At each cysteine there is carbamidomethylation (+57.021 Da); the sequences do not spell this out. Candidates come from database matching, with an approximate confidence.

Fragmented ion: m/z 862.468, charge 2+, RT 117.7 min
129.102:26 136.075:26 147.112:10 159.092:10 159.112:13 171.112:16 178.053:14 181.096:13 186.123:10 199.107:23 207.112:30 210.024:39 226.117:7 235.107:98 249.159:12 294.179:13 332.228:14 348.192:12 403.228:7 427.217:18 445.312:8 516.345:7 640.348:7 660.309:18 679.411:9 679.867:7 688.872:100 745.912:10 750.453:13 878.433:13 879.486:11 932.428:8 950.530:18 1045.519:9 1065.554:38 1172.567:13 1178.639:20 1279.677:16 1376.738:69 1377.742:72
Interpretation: YAIPTIDAEAYAIGKK
Certainty: 99%
Mods: none; Monoisotopic mass: 1722.9192 Da; Bond coverage: 13 of 15; Stretches of unproven order: Y1-A2, G14-K15
Peak labels: y1-18 = 129.102, Y immonium = 136.075, y1 = 147.112, internal-IG = 171.112, internal-PT-18 = 181.096, internal-GK = 186.123, internal-PT = 199.107, a2 = 207.112, b2 = 235.107, y3 = 332.228, b3 = 348.192, internal-PTID = 427.217, y4 = 445.312, y5 = 516.345, y12^2+ = 640.348, y6 = 679.411, y13-18^2+ = 679.867, y13^2+ = 688.872, y7 = 750.453, y8 = 879.486, y9 = 950.530, b10 = 1045.519, y10 = 1065.554, y11 = 1178.639, y12 = 1279.677, y13 = 1376.738, y13 M+1 = 1377.742

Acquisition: The study covers Homo sapiens and Mus musculus. Peptides were generated by digestion with trypsin. Acquired on Q Exactive.